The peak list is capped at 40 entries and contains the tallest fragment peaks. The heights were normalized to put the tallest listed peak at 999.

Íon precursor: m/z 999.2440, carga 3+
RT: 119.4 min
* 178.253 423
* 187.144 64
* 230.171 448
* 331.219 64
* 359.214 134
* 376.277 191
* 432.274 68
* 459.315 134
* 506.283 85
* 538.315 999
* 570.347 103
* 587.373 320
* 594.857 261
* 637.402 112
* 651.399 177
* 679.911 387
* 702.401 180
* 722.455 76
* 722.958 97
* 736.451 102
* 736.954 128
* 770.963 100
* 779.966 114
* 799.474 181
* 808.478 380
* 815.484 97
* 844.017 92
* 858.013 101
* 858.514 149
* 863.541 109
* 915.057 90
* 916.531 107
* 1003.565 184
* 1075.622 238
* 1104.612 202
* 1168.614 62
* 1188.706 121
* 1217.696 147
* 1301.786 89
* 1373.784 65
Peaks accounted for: 376.277 -> y_1 +K(+229.16), 1168.614 -> y_8, 359.214 -> b_1 +(+229.16)-E, 506.283 -> b_2 +F, 863.541 -> b_3 +K(+229.16), 432.274 -> b_3 2+, 1075.622 -> b_5 +PD, 538.315 -> b_5 2+, 1188.706 -> b_6 +I, 594.857 -> b_6 2+, 1301.786 -> b_7 +I, 651.399 -> b_7 2+, 679.911 -> b_8 2+ +G, 736.451 -> b_9 2+ +L, 779.966 -> b_10 2+ +S, 808.478 -> b_11 2+ +G, 858.013 -> b_12 2+ +V, 459.315 -> y_2-CH4SO, 587.373 -> y_3-CH4SO, 702.401 -> y_4-CH4SO, 815.484 -> y_5-CH4SO, 916.531 -> y_6-CH4SO, 1003.565 -> y_7-CH4SO, 1104.612 -> y_8-CH4SO, 1217.696 -> y_9-CH4SO, 1373.784 -> y_11-CH4SO, 770.963 -> b_10-H2O 2+, 799.474 -> b_11-H2O 2+, 331.219 -> a_1, 570.347 -> internal K(+229.16)PD, 230.171 -> tag ion, 736.954 -> b_9 2+ 13C, 858.514 -> b_12 2+ 13C
Candidate: (+229.16)-EFK(+229.16)PDIIGLSGVLTSTIDQM(+15.99)K(+229.16)
Probability correct: 0.99
Also possible: none in contention
Modified residues: a TMT 6/10/11-plex tag on the N-terminus, a TMT 6/10/11-plex tag on K3, oxidation on M20 and a TMT 6/10/11-plex tag on K21; Mass error: +6.1 ppm; Intensity explained: 87%; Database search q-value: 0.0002; Protein: Cobalamin B12-binding domain protein (Dhaf_3881, B8FSA9); Order taken from the database: P4-D5, T14-M20

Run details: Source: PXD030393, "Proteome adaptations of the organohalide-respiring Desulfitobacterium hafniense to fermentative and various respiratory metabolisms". Species of origin: Desulfitobacterium hafniense DCB-2. Digest: trypsin. Setup: Orbitrap Fusion Lumos, HCD.